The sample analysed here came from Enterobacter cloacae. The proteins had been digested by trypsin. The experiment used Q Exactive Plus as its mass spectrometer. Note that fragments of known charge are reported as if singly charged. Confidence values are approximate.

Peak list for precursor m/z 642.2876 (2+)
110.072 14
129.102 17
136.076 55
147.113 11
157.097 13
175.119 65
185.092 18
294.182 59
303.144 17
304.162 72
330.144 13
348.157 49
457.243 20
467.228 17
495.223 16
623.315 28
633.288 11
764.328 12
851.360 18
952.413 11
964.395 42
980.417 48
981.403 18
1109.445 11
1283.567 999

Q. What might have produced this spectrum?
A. YRAEEMAEER - 0.99

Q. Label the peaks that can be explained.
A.
136.076,immonium Y
175.119,y1
303.144,b2-NH3
304.162,y2
633.288,precursor-H2O++
764.328,y6
851.360,b7
964.395,y8
980.417,b8
1109.445,b9
1283.567,precursor

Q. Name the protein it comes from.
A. ATP-dependent protease ATPase subunit HslU (hslU, A0A144L5S5), residues 121 to 130.

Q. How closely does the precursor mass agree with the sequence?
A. The calculated value is m/z 642.2879, and the resulting error is -0.4 ppm.